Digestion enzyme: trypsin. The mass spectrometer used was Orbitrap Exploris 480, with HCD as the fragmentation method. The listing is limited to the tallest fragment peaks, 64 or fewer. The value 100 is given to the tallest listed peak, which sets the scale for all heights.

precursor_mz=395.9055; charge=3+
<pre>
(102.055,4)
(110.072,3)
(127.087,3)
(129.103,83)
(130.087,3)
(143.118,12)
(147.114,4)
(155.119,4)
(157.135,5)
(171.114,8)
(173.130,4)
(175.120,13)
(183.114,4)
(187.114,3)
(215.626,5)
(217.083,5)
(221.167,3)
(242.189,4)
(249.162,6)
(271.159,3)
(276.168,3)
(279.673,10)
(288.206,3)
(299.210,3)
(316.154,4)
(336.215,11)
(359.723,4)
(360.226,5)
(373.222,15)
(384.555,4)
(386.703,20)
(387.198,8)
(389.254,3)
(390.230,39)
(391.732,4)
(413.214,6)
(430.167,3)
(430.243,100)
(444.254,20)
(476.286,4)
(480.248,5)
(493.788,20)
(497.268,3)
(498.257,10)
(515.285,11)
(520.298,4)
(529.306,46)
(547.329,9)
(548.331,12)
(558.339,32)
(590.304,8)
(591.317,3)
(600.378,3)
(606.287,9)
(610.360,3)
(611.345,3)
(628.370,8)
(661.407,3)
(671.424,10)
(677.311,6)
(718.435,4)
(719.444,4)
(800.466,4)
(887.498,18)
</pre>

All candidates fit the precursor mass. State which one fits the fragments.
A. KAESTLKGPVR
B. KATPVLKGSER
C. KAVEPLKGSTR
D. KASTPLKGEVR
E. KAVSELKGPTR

E: KAVSELKGPTR. Matching b and y ions: 3 for A, 4 for B, 8 for C, 3 for D and 18 for E.

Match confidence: 0.99
Assignments: y4 430.243; y10++ 529.306; precursor-NH3+++ 390.230; y5 558.339; y8++ 444.254; y9++ 493.788; y8 887.498; y3 373.222; y1 175.120; int(AV-CO) 143.118; y6++ 336.215; b5 515.285; b5-NH3 498.257; y6 671.424; y5++ 279.673; int(AV) 171.114; b6 628.370; y4-NH3 413.214; y4++ 215.626; int(SE) 217.083; b2-NH3 183.114; y7-H2O++ 391.732; immonium E 102.055; y10-H2O++ 520.298; int(LK) 242.189; y7 800.466; int(VSE) 316.154; y2 276.168; b6-NH3 611.345; b6-H2O 610.360; a6 600.378; y3++ 187.114; b3 299.210; y5-NH3++ 271.159